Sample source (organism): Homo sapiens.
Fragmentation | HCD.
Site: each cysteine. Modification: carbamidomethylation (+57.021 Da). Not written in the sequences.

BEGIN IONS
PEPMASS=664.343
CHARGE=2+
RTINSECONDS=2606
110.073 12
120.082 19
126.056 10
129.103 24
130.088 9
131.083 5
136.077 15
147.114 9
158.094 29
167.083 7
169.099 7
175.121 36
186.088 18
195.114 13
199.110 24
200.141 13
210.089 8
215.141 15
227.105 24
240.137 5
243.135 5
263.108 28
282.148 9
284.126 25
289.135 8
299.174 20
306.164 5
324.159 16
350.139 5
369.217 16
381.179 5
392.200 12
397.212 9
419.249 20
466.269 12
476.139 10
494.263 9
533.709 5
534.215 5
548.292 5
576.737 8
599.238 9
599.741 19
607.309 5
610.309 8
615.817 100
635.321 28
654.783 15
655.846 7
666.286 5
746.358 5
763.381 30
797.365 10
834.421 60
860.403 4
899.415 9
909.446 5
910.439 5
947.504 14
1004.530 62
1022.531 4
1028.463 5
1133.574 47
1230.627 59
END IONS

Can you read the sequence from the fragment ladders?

The precursor at m/z 664.343 with charge 2+ has a neutral mass of 1326.671 Da.

Starting from water plus a proton (19.018), the y series reads from the C-terminus:
y1 175.121: +156.103 = R
y2 306.164: +131.043 = M
y3 419.249: +113.085 = L/I
y4 548.292: +129.043 = E
y5 635.321: +87.029 = S
y6 763.381: +128.060 = Q
y7 834.421: +71.040 = A
y8 947.504: +113.083 = L/I
y9 1004.530: +57.026 = G
y10 1133.574: +129.044 = E
y11 1230.627: +97.053 = P
End of the y ladder to MH+: 97.05 = P

b fragments, read from the N-terminus, starting with one proton (1.007):
b2 195.114: +194.107 = tentatively P + P
b3 324.159: +129.045 = E
b4 381.179: +57.020 = G
b5 494.263: +113.084 = L/I
b? 909.446: +415.183 = residues not identified by this step
b? 1022.531: +113.085 = L/I
Gap between the last b ion and the whole peptide (MH+, less water): 287.14 = a mass that would fit M + R, or T + W

PPEGLAQSELMR, calculated mass 1326.660 Da, is the peptide that was matched. The masses do not tell L from I, so that choice is not read from the ladders.

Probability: 99%
Fragment annotation:
  158.094 y1-NH3
  175.121 y1
  195.114 b2
  199.110 int. PE-CO
  215.141 int. EL-CO
  227.105 int. PE
  243.135 int. EL
  284.126 int. PEG
  289.135 y2-NH3
  306.164 y2
  324.159 b3
  381.179 b4
  397.212 int. PEGL
  419.249 y3
  466.269 a5
  494.263 b5
  548.292 y4
  607.309 y11-NH3(2+)
  615.817 y11(2+)
  635.321 y5
  746.358 y6-NH3
  763.381 y6
  834.421 y7
  909.446 b9
  947.504 y8
  1004.530 y9
  1022.531 b10
  1133.574 y10
  1230.627 y11